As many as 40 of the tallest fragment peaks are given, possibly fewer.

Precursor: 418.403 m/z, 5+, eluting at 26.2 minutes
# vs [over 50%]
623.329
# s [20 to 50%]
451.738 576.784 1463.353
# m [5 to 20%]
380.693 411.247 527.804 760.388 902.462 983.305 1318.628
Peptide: YESKEDLASYAAHPDHVR
Certainty: 90%
Formula: C91H134N26O31 | Monoisotopic mass: 2086.9708 Da | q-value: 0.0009 | Observed mass: 2086.979 Da
Ion assignments:
| m/z | ion |
|---|---|
| 623.329 | y5 |
| 576.784 | y10²⁺ |
| 451.738 | y8²⁺ |
| 411.247 | y3 |
| 760.388 | y6 |
| 902.462 | y8 |

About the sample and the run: Sample organism: Arabidopsis thaliana. Experimental condition: strain: Col-0; time: 2.5 weeks growth; medium: soil, 16 hour photoperiod. The proteins had been digested by trypsin. Measured on Q Exactive.